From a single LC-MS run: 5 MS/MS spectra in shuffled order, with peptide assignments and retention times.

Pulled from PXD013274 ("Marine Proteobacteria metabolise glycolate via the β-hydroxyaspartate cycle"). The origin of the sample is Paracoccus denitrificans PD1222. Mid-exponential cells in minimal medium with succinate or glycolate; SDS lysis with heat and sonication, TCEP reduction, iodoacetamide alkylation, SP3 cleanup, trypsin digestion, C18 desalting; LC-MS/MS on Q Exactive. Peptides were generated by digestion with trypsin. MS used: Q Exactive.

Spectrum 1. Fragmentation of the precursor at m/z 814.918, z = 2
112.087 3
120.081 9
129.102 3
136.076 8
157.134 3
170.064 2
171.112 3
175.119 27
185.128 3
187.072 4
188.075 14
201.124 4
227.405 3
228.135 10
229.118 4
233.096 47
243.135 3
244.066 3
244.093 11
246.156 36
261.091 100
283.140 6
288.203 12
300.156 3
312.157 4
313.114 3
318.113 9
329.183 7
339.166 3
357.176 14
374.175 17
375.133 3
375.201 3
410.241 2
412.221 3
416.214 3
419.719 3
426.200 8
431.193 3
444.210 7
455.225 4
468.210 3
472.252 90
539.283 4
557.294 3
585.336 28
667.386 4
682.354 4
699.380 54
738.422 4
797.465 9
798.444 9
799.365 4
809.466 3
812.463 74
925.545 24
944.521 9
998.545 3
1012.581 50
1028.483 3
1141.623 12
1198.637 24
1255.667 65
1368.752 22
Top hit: MELGGESILNLPEAR (99%)
Peak identities: 112.087: R-NH3 immonium; 171.112: LG internal; 175.119: y1; 201.124: SI internal; 228.135: LN internal; 233.096: a2; 243.135: EL internal; 244.093: GGE internal; 246.156: y2; 261.091: b2; 300.156: ELG internal; 357.176: ELGG internal; 374.175: b3; 375.201: y3; 431.193: b4; 455.225: y4-NH3; 472.252: y4; 585.336: y5; 682.354: y6-NH3; 699.380: y6; 799.365: b8-H2O; 812.463: y7; 925.545: y8; 1012.581: y9; 1141.623: y10; 1198.637: y11; 1255.667: y12; 1368.752: y13
Probable co-eluting peptide: EGMLDYLAAPVAPQR/2 at m/z 815.92, with 187.072: b2; 318.113: b3; 667.386: y6; 738.422: y7; 809.466: y8
Eluted at 90.8 min

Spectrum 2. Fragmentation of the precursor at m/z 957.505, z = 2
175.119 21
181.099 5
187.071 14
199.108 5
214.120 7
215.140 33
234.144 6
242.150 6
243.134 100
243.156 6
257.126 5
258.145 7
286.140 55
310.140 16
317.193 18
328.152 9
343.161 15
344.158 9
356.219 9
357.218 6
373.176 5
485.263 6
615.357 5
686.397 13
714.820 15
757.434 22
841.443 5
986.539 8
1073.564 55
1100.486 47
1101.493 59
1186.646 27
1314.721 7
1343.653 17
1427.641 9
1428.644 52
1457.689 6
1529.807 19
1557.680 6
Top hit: DAVVSQQISTQAANAIAAR (99%)
Peak identities: 175.119: y1; 187.071: b2; 257.126: AAN internal; 258.145: a3; 286.140: b3; 317.193: y3; 344.158: SQQ internal; 485.263: y10-NH3²⁺; 615.357: y6; 686.397: y7; 757.434: y8; 841.443: b8; 986.539: y10; 1073.564: y11; 1186.646: y12; 1314.721: y13; 1529.807: y15
Eluted at 65.7 min

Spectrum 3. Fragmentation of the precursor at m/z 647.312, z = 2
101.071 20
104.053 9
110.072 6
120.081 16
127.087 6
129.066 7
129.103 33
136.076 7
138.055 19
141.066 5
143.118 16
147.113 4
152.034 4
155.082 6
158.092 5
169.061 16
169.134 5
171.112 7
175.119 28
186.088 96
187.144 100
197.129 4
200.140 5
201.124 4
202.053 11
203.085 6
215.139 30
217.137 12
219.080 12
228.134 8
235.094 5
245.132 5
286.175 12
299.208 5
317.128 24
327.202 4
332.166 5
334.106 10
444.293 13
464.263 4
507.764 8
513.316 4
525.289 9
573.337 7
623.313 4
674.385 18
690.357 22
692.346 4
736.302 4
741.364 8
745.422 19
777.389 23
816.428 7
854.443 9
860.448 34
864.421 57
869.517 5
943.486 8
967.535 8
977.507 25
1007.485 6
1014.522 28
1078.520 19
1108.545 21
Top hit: GQMLSSPEFAAR (90%)
Peak identities: 101.071: Q immonium; 104.053: M immonium; 120.081: F immonium; 158.092: a2; 169.061: b2-NH3; 175.119: y1; 186.088: b2; 317.128: b3; 332.166: MLS internal; 464.263: y4; 690.357: y6; 777.389: y7; 864.421: y8; 977.507: y9; 1108.545: y10
Probable co-eluting peptide: GIGVLITDHNVR/2 at m/z 647.37, with 171.112: b2; 228.134: b3; 327.202: b4; 525.289: y4; 741.364: y6; 854.443: y7; 967.535: y8
Eluted at 50.2 min

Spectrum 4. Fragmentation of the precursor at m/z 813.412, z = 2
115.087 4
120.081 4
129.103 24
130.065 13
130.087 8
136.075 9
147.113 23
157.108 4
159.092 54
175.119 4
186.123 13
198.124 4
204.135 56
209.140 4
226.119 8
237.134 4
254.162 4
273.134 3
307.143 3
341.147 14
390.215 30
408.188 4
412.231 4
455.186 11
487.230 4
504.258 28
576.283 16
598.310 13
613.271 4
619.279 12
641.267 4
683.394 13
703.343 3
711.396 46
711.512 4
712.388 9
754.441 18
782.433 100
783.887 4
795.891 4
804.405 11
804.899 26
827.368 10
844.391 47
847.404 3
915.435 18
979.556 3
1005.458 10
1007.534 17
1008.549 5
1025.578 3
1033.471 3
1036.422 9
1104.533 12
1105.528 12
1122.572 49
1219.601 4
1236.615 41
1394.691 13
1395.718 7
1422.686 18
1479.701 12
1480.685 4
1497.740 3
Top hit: RPSAWIAPQDNWGK (99%)
Peak identities: 129.103: y1-H2O; 130.087: y1-NH3; 147.113: y1; 159.092: W immonium; 186.123: y2-H2O; 198.124: PQ-CO internal; 204.135: y2; 226.119: PQ internal; 237.134: b2-NH3; 254.162: b2; 341.147: PQD internal; 390.215: y3; 412.231: b4; 455.186: PQDN internal; 487.230: y4-NH3; 504.258: y4; 598.310: b5; 619.279: y5; 641.267: PQDNW internal; 703.343: b12-NH3²⁺; 711.396: b6; 754.441: a7; 782.433: b7; 804.405: prec-H2O²⁺; 804.899: prec-NH3²⁺; 827.368: y7-NH3; 844.391: y7; 915.435: y8; 1007.534: b9; 1122.572: b10; 1219.601: b11-NH3; 1236.615: b11; 1394.691: a12; 1422.686: b12; 1479.701: b13
Eluted at 53.1 min

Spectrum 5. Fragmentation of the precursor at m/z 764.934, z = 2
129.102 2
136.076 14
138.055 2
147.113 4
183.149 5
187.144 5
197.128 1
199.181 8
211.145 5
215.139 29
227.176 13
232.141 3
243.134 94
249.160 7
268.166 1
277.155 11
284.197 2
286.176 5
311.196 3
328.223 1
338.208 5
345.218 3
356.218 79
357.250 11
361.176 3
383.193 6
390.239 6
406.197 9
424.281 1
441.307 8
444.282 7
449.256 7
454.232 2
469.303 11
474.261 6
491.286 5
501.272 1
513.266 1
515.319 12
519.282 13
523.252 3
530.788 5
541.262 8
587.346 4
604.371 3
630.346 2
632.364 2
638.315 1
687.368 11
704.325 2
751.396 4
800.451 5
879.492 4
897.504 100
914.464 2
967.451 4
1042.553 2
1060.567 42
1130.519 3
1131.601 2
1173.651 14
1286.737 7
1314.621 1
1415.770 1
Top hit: IELLYPLGDASPIK (99%)
Peak identities: 129.102: y1-H2O; 136.076: Y immonium; 147.113: y1; 183.149: PL-CO internal; 199.181: LL-CO internal; 211.145: PL internal; 215.139: a2; 227.176: LL internal; 243.134: b2; 249.160: LY-CO internal; 268.166: PLG internal; 277.155: LY internal; 328.223: a3; 338.208: b3-H2O; 356.218: b3; 357.250: y3; 383.193: PLGD internal; 390.239: LLY internal; 441.307: a4; 444.282: y4; 449.256: y9²⁺; 454.232: PLGDA internal; 469.303: b4; 515.319: y5; 519.282: ELLY internal; 530.788: y10²⁺; 541.262: PLGDAS internal; 604.371: a5; 630.346: y6; 632.364: b5; 687.368: y7; 800.451: y8; 879.492: y9-H2O; 897.504: y9; 1042.553: y10-H2O; 1060.567: y10; 1173.651: y11; 1286.737: y12; 1415.770: y13
Eluted at 103.9 min